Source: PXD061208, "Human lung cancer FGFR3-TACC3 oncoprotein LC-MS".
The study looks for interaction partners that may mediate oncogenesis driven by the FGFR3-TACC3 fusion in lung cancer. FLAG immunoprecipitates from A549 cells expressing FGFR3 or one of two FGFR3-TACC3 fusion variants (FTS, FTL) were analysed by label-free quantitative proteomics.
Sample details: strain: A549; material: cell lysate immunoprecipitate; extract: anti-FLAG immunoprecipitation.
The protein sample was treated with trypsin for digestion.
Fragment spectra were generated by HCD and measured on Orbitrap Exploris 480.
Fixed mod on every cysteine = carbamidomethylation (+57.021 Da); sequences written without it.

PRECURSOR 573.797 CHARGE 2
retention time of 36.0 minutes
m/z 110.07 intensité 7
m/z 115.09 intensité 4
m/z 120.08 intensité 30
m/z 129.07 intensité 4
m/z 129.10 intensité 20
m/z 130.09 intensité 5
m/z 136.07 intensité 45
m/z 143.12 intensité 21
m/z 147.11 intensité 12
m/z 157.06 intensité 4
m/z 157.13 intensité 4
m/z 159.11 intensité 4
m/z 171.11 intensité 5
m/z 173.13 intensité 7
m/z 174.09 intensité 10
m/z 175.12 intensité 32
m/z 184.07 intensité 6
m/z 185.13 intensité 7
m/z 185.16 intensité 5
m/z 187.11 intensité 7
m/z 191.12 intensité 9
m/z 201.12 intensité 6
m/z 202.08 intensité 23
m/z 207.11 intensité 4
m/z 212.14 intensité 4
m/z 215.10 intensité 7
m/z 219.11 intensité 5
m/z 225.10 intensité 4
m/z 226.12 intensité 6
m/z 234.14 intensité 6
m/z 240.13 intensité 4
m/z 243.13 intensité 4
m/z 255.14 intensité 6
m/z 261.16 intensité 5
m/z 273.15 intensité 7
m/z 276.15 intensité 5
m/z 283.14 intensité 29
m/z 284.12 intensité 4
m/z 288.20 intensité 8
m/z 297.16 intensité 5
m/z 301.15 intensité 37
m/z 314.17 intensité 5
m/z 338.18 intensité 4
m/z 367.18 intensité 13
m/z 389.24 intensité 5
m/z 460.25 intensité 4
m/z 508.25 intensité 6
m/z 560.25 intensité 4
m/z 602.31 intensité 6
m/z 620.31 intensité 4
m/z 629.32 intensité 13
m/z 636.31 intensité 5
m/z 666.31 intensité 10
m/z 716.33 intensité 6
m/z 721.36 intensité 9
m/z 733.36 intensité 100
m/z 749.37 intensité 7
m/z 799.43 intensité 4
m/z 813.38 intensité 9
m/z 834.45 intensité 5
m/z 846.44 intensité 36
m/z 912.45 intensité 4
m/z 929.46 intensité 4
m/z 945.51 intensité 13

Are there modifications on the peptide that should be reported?
Nope.

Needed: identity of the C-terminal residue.
R, arginine.

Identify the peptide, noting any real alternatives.
  NSVLPQAFDR, probability 99%

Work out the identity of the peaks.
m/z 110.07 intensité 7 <n/a>
m/z 115.09 intensité 4 <n/a>
m/z 120.08 intensité 30 <imm(F)>
m/z 129.07 intensité 4 <n/a>
m/z 129.10 intensité 20 <n/a>
m/z 130.09 intensité 5 <n/a>
m/z 136.07 intensité 45 <n/a>
m/z 143.12 intensité 21 <n/a>
m/z 147.11 intensité 12 <n/a>
m/z 157.06 intensité 4 <n/a>
m/z 157.13 intensité 4 <n/a>
m/z 159.11 intensité 4 <SV-CO internal>
m/z 171.11 intensité 5 <n/a>
m/z 173.13 intensité 7 <n/a>
m/z 174.09 intensité 10 <a2>
m/z 175.12 intensité 32 <y1>
m/z 184.07 intensité 6 <b2-H2O>
m/z 185.13 intensité 7 <n/a>
m/z 185.16 intensité 5 <n/a>
m/z 187.11 intensité 7 <SV internal>
m/z 191.12 intensité 9 <AF-CO internal>
m/z 201.12 intensité 6 <n/a>
m/z 202.08 intensité 23 <b2>
m/z 207.11 intensité 4 <n/a>
m/z 212.14 intensité 4 <n/a>
m/z 215.10 intensité 7 <n/a>
m/z 219.11 intensité 5 <AF internal>
m/z 225.10 intensité 4 <n/a>
m/z 226.12 intensité 6 <PQ internal>
m/z 234.14 intensité 6 <n/a>
m/z 240.13 intensité 4 <n/a>
m/z 243.13 intensité 4 <n/a>
m/z 255.14 intensité 6 <n/a>
m/z 261.16 intensité 5 <n/a>
m/z 273.15 intensité 7 <a3>
m/z 276.15 intensité 5 <n/a>
m/z 283.14 intensité 29 <b3-H2O>
m/z 284.12 intensité 4 <b3-NH3>
m/z 288.20 intensité 8 <n/a>
m/z 297.16 intensité 5 <n/a>
m/z 301.15 intensité 37 <b3>
m/z 314.17 intensité 5 <n/a>
m/z 338.18 intensité 4 <n/a>
m/z 367.18 intensité 13 <y6^2>
m/z 389.24 intensité 5 <n/a>
m/z 460.25 intensité 4 <n/a>
m/z 508.25 intensité 6 <y4>
m/z 560.25 intensité 4 <n/a>
m/z 602.31 intensité 6 <n/a>
m/z 620.31 intensité 4 <n/a>
m/z 629.32 intensité 13 <n/a>
m/z 636.31 intensité 5 <y5>
m/z 666.31 intensité 10 <n/a>
m/z 716.33 intensité 6 <y6-NH3>
m/z 721.36 intensité 9 <n/a>
m/z 733.36 intensité 100 <y6>
m/z 749.37 intensité 7 <n/a>
m/z 799.43 intensité 4 <n/a>
m/z 813.38 intensité 9 <n/a>
m/z 834.45 intensité 5 <n/a>
m/z 846.44 intensité 36 <y7>
m/z 912.45 intensité 4 <n/a>
m/z 929.46 intensité 4 <n/a>
m/z 945.51 intensité 13 <y8>

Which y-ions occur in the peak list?
y1, y4, y5, y6, y7 and y8.